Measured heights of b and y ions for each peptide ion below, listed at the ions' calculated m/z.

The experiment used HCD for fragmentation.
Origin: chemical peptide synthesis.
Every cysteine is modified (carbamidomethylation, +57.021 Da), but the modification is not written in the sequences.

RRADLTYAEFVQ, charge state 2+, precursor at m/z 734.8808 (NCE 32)
147.076 [352] (y1)
246.145 [146] (y2)
313.210 [37] (b2)
438.738 [60] (b7^2)
474.257 [134] (b8^2)
499.274 [185] (b4)
538.778 [999] (b9^2)
612.312 [814] (b10^2)
661.846 [318] (b11^2)
947.506 [46] (b8)
1076.548 [92] (b9)
1223.617 [59] (b10)

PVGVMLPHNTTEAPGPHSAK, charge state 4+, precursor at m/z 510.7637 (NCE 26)
147.113 [67] (y1)
197.128 [389] (b2)
254.150 [85] (b3)
270.150 [63] (y5^2)
305.182 [63] (y3)
347.188 [999] (y7^2)
353.218 [90] (b4)
382.706 [259] (y8^2)
416.231 [75] (b8^2)
442.241 [20] (y4)
447.227 [36] (y9^2)
473.252 [48] (b9^2)
481.904 [89] (y14^3)
484.259 [90] (b5)
497.751 [45] (y10^2)
523.776 [57] (b10^2)
539.294 [129] (y5)
548.275 [46] (y11^2)
563.279 [157] (y16^3)
574.300 [97] (b11^2)
579.291 [28] (b17^3)
596.302 [231] (y17^3)
596.315 [231] (y6)
597.343 [126] (b6)
605.297 [77] (y12^2)
608.302 [20] (b18^3)
615.309 [368] (y18^3)
631.981 [34] (b19^3)
638.821 [391] (b12^2)
648.332 [83] (y19^3)
673.826 [121] (y13^2)
674.340 [233] (b13^2)
693.368 [592] (y7)
722.352 [387] (y14^2)
722.866 [266] (b14^2)
764.405 [63] (y8)
778.894 [93] (y15^2)
844.415 [222] (y16^2)
893.448 [52] (y9)
922.460 [65] (y18^2)
994.495 [22] (y10)

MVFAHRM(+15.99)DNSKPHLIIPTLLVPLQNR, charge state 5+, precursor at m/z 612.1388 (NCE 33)
175.119 [46] (y1)
231.116 [33] (b2)
289.162 [13] (y2)
314.182 [308] (y5^2)
363.716 [23] (y6^2)
378.185 [10] (b3)
417.220 [100] (y3)
502.726 [7] (b8^2)
530.305 [112] (y4)
560.941 [10] (b14^3)
598.636 [57] (b15^3)
627.357 [999] (y5)
636.331 [190] (b16^3)
668.682 [26] (b17^3)
702.364 [88] (b18^3)
726.426 [56] (y6)
740.059 [30] (b19^3)
777.754 [11] (b20^3)
784.366 [11] (b13^2)
840.909 [24] (b14^2)
897.451 [82] (b15^2)
923.508 [13] (b24^3)
953.993 [150] (b16^2)
1053.043 [78] (b18^2)
1109.585 [58] (b19^2)
1166.127 [9] (b20^2)

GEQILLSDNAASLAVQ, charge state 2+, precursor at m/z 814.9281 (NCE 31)
147.076 [999] (y1)
187.071 [142] (b2)
246.145 [513] (y2)
315.130 [618] (b3)
317.182 [75] (y3)
428.214 [423] (b4)
430.266 [30] (y4)
517.298 [27] (y5)
541.298 [317] (b5)
588.335 [17] (y6)
654.382 [189] (b6)
741.414 [33] (b7)
970.484 [18] (b9)
1041.521 [80] (b10)
1112.558 [27] (b11)
1199.590 [59] (b12)
1383.711 [20] (b14)